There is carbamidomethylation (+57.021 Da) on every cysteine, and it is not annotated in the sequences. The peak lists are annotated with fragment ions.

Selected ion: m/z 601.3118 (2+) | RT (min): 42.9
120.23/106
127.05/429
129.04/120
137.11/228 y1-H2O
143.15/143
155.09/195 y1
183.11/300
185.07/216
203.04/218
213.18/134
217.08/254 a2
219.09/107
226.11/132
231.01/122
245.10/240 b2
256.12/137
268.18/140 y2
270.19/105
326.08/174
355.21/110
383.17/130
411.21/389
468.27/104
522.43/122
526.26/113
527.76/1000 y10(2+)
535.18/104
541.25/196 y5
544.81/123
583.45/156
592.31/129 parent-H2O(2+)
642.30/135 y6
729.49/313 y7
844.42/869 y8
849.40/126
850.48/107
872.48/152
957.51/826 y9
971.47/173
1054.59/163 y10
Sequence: FPLDSTGSELK(+8) (high)
PTMs: a heavy SILAC label on K11
Calculated monoisotopic mass: 1200.6118 Da
Bonds covered: 8 of 10
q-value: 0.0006

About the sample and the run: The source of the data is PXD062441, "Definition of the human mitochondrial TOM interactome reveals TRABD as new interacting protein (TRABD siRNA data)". This one is from Homo sapiens. Experimental condition: strain: HEK293 Flp-In T-REx; material: whole cell lysate; medium: SILAC DMEM high glucose with 10% dialyzed FBS; time: 72 h after siRNA transfection; silac mix: TRABD siRNA versus non-targeting siRNA. Cleaved with trypsin. Which instrument and fragmentation? Orbitrap Ascend and HCD. Fragment masses are of low resolution, good to about 0.5 m/z.